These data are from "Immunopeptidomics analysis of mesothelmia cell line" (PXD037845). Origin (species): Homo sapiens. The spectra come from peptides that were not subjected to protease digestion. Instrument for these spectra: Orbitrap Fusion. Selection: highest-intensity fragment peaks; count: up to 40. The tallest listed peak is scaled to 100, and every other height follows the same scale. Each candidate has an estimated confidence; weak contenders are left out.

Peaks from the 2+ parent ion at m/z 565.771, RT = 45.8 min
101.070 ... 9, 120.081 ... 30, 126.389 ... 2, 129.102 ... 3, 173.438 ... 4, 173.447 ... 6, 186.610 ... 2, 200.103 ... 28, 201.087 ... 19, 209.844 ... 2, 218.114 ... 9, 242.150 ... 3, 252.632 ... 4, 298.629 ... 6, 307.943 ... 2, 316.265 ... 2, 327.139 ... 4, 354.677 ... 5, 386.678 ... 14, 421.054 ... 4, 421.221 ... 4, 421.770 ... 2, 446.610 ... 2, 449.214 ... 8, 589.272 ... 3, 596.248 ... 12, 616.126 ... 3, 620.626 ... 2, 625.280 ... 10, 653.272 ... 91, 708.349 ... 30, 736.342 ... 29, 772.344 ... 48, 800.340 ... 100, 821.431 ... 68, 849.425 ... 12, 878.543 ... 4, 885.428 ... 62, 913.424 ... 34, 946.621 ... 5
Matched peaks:
* 101.070 = immonium Q
* 120.081 = immonium F
* 200.103 = y2-18
* 201.087 = y2-17
* 218.114 = y2
* 242.150 = internal IQ
* 298.629 = b4(2+)
* 327.139 = b5(2+)
* 421.221 = a3
* 449.214 = b3
* 589.272 = b5-64
* 596.248 = b4
* 625.280 = a5
* 653.272 = b5
* 736.342 = b6-64
* 772.344 = a6
* 800.340 = b6
* 849.425 = b7-64
* 885.428 = a7
* 913.424 = b7
Best hit: REYM[+15.9949]GFIQA (0.99)
Modified residues: oxidation on M4 | Chemical formula: C50H75N13O15S | Calculated monoisotopic mass: 1129.5226 Da | Share of listed intensity explained: 76% | Backbone bonds with an ion: 5 of 8 | Protein: A-kinase anchor protein 17A (AKAP17A, Q02040) | Location: 222-230 | Neutral mass: 1129.527 Da | Order not shown by the fragments: R1-Y3, Q8-A9